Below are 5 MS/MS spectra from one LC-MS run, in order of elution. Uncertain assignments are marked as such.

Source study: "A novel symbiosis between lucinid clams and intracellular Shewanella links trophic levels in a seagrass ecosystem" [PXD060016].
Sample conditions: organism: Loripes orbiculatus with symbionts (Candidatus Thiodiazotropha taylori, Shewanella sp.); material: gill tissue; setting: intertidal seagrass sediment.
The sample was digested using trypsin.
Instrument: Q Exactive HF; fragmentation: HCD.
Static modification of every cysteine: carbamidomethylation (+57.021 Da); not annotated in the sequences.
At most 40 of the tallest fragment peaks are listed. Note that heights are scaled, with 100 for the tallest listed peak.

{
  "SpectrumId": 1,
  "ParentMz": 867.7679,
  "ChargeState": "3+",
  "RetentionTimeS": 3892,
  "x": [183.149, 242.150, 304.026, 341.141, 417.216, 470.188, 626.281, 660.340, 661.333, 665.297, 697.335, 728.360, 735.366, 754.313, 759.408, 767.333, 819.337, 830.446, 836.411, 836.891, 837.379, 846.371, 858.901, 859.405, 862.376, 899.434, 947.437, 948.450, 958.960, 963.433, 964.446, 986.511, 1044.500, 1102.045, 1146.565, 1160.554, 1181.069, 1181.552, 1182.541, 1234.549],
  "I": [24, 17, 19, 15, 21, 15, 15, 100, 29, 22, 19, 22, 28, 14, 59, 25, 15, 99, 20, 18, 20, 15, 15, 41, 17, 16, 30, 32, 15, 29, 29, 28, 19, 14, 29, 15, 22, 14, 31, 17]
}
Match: no confident match

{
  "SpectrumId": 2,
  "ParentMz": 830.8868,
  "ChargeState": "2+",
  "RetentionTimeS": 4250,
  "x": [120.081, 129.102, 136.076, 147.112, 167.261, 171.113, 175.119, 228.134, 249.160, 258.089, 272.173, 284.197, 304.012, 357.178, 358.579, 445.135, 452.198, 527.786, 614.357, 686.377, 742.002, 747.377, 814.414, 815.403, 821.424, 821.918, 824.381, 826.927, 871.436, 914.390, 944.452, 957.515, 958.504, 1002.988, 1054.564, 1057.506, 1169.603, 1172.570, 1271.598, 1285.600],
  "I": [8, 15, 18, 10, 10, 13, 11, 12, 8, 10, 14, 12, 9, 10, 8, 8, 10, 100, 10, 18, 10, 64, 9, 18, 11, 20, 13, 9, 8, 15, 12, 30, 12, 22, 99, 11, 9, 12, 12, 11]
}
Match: no reliable match

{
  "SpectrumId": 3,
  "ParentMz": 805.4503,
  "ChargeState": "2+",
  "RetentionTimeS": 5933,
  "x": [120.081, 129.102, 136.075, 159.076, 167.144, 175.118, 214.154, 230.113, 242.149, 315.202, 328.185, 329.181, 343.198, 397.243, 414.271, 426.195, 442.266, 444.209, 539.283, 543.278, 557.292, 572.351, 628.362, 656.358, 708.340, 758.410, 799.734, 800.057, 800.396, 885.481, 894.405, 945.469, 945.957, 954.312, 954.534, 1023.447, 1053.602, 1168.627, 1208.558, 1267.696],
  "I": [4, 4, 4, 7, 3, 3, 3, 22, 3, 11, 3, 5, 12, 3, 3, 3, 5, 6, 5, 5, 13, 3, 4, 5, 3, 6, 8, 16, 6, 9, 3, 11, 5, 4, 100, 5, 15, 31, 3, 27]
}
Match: LSQDLVLQGREPVR
Est. probability: 0.40
Identified fragments: y1 (175.118), internal DLV (328.185), b3 (329.181), b4-H2O (426.195), b4 (444.209), b5-H2O (539.283), b5 (557.292), a6 (628.362), b6 (656.358), b9 (954.534), y9 (1053.602)

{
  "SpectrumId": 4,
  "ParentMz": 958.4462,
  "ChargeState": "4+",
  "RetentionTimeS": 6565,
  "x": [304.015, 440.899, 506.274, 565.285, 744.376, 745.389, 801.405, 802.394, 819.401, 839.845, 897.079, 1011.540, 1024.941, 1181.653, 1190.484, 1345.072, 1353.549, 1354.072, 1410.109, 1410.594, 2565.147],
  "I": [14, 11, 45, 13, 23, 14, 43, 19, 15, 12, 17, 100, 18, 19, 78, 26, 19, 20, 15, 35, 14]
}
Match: unassigned

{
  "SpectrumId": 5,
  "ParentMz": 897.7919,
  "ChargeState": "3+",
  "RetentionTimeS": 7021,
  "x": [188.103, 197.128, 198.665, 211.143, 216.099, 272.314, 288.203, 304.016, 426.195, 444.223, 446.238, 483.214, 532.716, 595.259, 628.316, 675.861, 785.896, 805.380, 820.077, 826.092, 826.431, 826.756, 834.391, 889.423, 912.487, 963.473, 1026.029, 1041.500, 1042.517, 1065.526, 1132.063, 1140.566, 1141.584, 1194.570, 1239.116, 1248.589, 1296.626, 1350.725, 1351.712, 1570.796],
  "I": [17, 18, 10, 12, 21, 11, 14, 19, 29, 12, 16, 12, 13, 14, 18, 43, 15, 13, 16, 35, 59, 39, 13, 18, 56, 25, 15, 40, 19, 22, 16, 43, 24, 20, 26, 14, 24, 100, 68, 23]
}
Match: NTPVNDGGIGPVGYPLVADLNHAICK
Est. probability: 0.90
PTMs: only the fixed ones
Calculated monoisotopic mass: 2690.3486 Da
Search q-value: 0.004
Order taken from the database: N1-T2, P3-D6, G7-I9, G10-V12, G13-Y14, P15-L16, A18-N21, H22-K26
Identified fragments: a2 (188.103), internal PV (197.128), internal PL (211.143), b2 (216.099), internal PVND (426.195), internal PVNDG (483.214), y5 (628.316), y12^2 (675.861), y14^2 (785.896), y24^3 (826.092), y15-H2O^2 (826.431), y17^2 (912.487), y20^2 (1026.029), y9 (1041.500), y22-NH3^2 (1132.063), y10 (1140.566), y12 (1350.725), y14 (1570.796)